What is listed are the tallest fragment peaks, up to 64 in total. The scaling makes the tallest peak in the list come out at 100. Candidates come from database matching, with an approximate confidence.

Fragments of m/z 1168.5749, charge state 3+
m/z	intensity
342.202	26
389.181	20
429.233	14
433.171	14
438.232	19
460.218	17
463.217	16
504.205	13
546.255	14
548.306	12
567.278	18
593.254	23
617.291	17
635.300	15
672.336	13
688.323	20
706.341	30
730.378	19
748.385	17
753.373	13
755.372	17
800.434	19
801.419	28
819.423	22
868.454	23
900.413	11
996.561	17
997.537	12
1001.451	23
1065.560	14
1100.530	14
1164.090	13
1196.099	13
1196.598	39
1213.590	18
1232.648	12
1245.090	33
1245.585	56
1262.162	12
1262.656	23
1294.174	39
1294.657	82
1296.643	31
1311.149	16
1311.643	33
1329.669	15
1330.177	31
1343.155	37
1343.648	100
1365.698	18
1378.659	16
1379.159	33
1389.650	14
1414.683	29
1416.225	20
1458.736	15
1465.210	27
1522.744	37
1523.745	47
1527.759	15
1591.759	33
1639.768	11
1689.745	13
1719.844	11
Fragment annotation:
1343.648	y24++ iso1
1245.585	y22++ iso1
1523.745	y13 iso1
1343.155	y24++
1522.744	y13
1379.159	y25++ iso1
1245.090	y22++
1591.759	y14-H3PO4
1311.643	y24-CH4SO++ iso1
1296.643	y11
1330.177	y25-H3PO4++ iso1
801.419	b8-H2O
342.202	b3
1001.451	y8
819.423	b8
730.378	b7-H2O
438.232	y3
567.278	y4
748.385	b7
1378.659	y25++
1311.149	y24-CH4SO++
463.217	internal LDSF
1329.669	y25-H3PO4++
1458.736	y13-CH4SO
1100.530	y9
429.233	b4
1196.099	y22-H3PO4++
1689.745	y14
753.373	y6
997.537	b10-H2O
1232.648	y11-CH4SO
900.413	y7
1719.844	y15-H3PO4
Top hit: ILDSFTAAPVPMSTAALKS[Phospho]PEPVVTM[Oxidation]SVEYQK
Estimated probability: 98%
Modifications: phosphorylation on S19 and oxidation on M26; Molecular formula: C153H248N35O52PS2; Calculated monoisotopic mass: 3502.7017 Da; Error: +0.3 ppm; Share of listed intensity explained: 56%; Bond coverage: 14 of 31; Taxon: Mus musculus; Observed mass: 3502.703 Da; Residues whose order the peaks leave open: I1-D3, F5-A7, P9-V10, P11-K18, P20-E21, P22-V23, S27-V28, Y30-K32

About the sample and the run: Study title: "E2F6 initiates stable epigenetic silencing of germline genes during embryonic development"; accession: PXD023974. The sample material stems from Mus musculus. Experimental condition: strain: E14TG2a embryonic stem cells; material: nuclear extract; genotype: control (no tagged E2F6); treatment: anti-HA immunoprecipitation. The mass spectrometer used for acquisition was Q Exactive Plus.